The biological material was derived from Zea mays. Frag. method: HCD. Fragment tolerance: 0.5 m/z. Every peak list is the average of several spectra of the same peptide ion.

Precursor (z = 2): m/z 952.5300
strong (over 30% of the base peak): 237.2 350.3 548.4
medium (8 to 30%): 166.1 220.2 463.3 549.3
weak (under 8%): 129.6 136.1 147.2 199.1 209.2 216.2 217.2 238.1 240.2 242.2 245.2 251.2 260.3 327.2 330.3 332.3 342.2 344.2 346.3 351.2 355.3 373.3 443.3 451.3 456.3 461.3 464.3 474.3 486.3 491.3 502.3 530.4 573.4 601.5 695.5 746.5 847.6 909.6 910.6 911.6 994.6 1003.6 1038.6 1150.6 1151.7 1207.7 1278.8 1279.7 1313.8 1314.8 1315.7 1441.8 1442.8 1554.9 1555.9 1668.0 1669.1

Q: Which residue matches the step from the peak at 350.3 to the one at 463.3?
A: The residue matching the gap of 113.0 is leucine or isoleucine (L/I), residue mass 113.1.

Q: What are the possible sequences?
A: {"VHLIYANVTYEDILLK": "confident"}

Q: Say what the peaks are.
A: Y immonium 136.1 | y1 147.2 | a2 209.2 | b2-NH3 220.2 | b2 237.2 | y2-H2O 242.2 | y2 260.3 | b3-H2O 332.3 | b3 350.3 | b3 M+1 351.2 | y3-H2O 355.3 | y3 373.3 | b4 463.3 | b4 M+1 464.3 | y4 486.3 | y5 601.5 | b8 910.6 | b8 M+1 911.6 | y10 1207.7 | y11 1278.8 | y11 M+1 1279.7 | y12 1441.8 | y12 M+1 1442.8 | y13 1554.9 | y13 M+1 1555.9 | y14 1668.0 | y14 M+1 1669.1